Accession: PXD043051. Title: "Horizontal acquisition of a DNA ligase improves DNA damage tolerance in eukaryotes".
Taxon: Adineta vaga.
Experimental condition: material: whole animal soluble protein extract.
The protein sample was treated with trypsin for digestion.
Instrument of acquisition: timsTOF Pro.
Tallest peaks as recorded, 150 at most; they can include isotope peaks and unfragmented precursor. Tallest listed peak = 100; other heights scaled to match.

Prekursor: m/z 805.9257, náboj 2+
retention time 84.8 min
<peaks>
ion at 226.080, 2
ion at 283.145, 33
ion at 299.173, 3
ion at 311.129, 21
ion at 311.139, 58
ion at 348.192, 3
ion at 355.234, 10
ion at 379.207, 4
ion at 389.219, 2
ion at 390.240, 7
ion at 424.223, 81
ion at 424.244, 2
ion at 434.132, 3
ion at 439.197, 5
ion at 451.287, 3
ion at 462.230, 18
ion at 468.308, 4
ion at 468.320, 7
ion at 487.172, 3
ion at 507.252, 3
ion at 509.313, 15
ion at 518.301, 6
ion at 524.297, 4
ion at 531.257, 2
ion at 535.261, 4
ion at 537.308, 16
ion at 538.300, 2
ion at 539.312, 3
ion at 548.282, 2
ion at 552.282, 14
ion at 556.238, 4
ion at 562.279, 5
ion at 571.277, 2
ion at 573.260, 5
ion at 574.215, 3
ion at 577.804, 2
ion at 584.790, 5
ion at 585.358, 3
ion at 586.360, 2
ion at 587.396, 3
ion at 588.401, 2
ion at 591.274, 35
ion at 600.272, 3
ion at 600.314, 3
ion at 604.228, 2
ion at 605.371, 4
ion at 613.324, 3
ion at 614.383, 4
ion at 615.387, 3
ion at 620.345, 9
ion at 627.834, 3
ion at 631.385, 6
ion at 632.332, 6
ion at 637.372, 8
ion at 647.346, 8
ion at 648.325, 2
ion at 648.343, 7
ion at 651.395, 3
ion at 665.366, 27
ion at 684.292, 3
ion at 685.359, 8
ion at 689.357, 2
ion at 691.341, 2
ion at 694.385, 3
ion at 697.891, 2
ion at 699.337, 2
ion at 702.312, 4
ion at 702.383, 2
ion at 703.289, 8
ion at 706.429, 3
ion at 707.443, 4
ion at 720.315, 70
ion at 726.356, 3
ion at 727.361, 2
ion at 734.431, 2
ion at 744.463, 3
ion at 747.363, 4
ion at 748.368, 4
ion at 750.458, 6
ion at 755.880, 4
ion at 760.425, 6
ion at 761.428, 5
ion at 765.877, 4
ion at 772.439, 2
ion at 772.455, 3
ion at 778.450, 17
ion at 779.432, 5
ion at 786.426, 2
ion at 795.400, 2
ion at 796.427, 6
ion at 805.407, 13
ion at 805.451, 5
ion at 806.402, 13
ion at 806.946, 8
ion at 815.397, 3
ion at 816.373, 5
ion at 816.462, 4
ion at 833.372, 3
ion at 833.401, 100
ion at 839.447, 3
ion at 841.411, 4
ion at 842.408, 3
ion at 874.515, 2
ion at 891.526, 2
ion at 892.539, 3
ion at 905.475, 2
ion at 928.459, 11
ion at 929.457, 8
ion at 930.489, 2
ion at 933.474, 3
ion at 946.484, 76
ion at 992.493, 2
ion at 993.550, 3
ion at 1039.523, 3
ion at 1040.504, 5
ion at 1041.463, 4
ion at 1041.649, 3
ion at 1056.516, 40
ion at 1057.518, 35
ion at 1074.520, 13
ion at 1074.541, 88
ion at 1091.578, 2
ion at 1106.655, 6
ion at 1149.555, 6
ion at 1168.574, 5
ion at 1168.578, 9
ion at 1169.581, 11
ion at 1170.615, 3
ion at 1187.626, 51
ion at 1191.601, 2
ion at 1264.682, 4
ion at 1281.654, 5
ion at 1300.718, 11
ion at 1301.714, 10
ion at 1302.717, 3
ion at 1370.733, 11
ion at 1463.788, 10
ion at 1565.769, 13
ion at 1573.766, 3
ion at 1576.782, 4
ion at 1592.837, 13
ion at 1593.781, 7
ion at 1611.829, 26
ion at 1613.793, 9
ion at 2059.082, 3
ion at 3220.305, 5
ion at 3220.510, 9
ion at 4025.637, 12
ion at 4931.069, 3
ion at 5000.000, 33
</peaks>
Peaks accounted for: [(348.19, "y3 +NSK"), (462.23, "y4 +N"), (591.27, "y5 +E"), (720.32, "y6 +E"), (833.40, "y7 +L"), (946.48, "y8 +L"), (1074.54, "y9 +Q"), (1187.63, "y10 +I"), (1300.72, "y11 +L"), (311.14, "b2 +FY"), (424.22, "b3 +L"), (537.31, "b4 +I"), (665.37, "b5 +Q"), (778.45, "b6 +L"), (891.53, "b7 +L"), (573.26, "y5-H2O"), (702.31, "y6-H2O"), (703.29, "y6-NH3"), (815.40, "y7-H2O"), (816.37, "y7-NH3"), (874.52, "b7-NH3"), (283.15, "a2"), (509.31, "a4"), (637.37, "a5"), (750.46, "a6"), (355.23, "LIQ internal"), (390.24, "YLI internal"), (468.32, "LIQL internal"), (518.30, "YLIQ internal"), (1301.71, "y11 13C"), (1302.72, "y11 13C2")]
Sequence: FYLIQLLEENNSK
Est. probability: 0.99
Not ruled out: none close
Modifications: none; Elemental formula: C74H115N17O23; Mass error: +1.0 ppm; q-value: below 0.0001